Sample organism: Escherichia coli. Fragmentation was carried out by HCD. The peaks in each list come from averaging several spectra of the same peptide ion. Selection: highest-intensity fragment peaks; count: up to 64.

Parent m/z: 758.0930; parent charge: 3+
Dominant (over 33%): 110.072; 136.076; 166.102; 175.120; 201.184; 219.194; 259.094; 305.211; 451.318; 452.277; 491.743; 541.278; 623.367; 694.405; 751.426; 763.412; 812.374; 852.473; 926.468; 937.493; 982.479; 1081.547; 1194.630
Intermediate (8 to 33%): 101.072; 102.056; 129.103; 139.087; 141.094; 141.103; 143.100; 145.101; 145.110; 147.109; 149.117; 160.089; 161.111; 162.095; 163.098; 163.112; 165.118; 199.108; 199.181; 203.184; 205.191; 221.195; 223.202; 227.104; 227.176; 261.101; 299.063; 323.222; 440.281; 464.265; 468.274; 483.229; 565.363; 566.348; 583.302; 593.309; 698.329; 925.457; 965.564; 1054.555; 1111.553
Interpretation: (+304.21)-YDDNIGVIILTGAGDK(+304.21)
Posterior probability: 99%
Mods: an iTRAQ 8-plex tag on the N-terminus and an iTRAQ 8-plex tag on K16
Elemental formula: C87[13C]14H166N24[15N]2O32
Intensity explained: 38%
Bonds covered: 15 of 15
From protein: 1,4-dihydroxy-2-naphthoyl-CoA synthase (menB, P0ABU0)
Position in protein: 65-80
Organism: Escherichia coli
Residues whose order the peaks leave open: none
Assignments: 136.08 = imm Y, 305.21 = intact tag, 440.28 = a1, 451.32 = y1, 468.27 = b1, 566.35 = y2, 583.30 = b2, 623.37 = y3, 694.41 = y4, 698.33 = b3, 751.43 = y5, 812.37 = b4, 852.47 = y6, 925.46 = b5, 965.56 = y7, 982.48 = b6, 1081.55 = b7, 1194.63 = b8